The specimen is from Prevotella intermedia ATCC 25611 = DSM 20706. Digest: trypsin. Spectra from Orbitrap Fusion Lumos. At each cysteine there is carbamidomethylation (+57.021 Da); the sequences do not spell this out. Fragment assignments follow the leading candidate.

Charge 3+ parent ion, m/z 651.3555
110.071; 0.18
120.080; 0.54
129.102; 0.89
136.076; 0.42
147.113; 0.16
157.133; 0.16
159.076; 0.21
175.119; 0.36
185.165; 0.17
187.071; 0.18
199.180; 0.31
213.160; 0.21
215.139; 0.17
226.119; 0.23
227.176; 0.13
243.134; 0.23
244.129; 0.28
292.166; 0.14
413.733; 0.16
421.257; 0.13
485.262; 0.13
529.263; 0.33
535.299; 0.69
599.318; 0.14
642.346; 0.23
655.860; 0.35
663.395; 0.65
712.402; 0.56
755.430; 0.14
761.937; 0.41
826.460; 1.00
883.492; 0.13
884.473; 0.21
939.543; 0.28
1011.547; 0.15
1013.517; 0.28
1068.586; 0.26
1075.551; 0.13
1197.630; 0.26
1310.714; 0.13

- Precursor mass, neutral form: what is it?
  The m/z less the proton mass (1.00728), all multiplied by 3, is 1951.045 Da.

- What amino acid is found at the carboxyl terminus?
  R, arginine.

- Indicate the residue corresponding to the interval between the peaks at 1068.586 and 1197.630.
  Spacing 129.044 -> glutamate (E), residue mass 129.043.

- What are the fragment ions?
  175.119: y1; 421.257: y3; 535.299: y4; 663.395: y5; 826.460: y6; 413.733: y6 2+; 939.543: y7; 1068.586: y8; 1197.630: y9; 599.318: y9 2+; 1310.714: y10; 655.860: y10 2+; 712.402: y11 2+; 761.937: y12 2+; 883.492: y14 2+; 187.071: b2; 529.263: b5; 642.346: b6; 755.430: b7; 884.473: b8; 1013.517: b9; 159.076: a2; 185.165: int VL-CO; 199.180: int LL-CO; 213.160: int VL; 215.139: int LE-CO; 227.176: int LL; 243.134: int LE; 244.129: int DK; 292.166: int YK; 485.262: int LLEE; 120.080: imm. F; 136.076: imm. Y

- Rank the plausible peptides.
  GEDKVLLEEIYKNFVR
Conf.: 99%

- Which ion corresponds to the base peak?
  Ion y6 is the peak at m/z 826.460: the last 6 residues (YKNFVR), charge 1+.

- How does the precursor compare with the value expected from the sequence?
  Theoretical m/z 651.3544; mass error +1.6 ppm.

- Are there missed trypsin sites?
  2, namely after K4 and K12.